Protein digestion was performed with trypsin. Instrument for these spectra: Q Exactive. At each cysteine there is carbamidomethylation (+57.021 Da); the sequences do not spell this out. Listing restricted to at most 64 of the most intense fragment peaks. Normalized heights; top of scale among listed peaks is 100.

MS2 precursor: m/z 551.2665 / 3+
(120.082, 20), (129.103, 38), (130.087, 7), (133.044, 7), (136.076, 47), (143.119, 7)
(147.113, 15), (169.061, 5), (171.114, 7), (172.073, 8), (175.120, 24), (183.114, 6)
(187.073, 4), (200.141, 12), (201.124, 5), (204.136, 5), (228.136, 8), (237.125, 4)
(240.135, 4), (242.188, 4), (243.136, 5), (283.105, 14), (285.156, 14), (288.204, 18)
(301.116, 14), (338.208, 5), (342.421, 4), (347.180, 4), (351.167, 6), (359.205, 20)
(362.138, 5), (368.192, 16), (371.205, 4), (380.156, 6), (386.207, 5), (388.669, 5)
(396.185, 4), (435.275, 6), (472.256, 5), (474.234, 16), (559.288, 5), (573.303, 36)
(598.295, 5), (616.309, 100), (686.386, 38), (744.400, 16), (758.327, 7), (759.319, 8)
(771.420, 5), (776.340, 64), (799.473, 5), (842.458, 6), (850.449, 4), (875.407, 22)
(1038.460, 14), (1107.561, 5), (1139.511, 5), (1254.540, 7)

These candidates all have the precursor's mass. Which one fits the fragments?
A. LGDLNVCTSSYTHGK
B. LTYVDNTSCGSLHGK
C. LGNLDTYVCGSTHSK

Pick C, LGNLDTYVCGSTHSK.

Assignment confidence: 0.99
Peak annotations: y6 = 616.309; y7 = 776.340; Imm-Y = 136.076; y1-H2O = 129.103; y8 = 875.407; y1 = 147.113; y9 = 1038.460; b3 = 285.156; int(NL-CO) = 200.141; int(NL) = 228.136; int(GN) = 172.073; y7-NH3 = 759.319; Imm-C(cam) = 133.044; y7-H2O = 758.327; b2 = 171.114; y11 = 1254.540; y1-NH3 = 130.087; a2 = 143.119; y7-NH3^2+ = 380.156; y7^2+ = 388.669; y10 = 1139.511; y4 = 472.256; y6-H2O = 598.295; y5 = 559.288; y3 = 371.205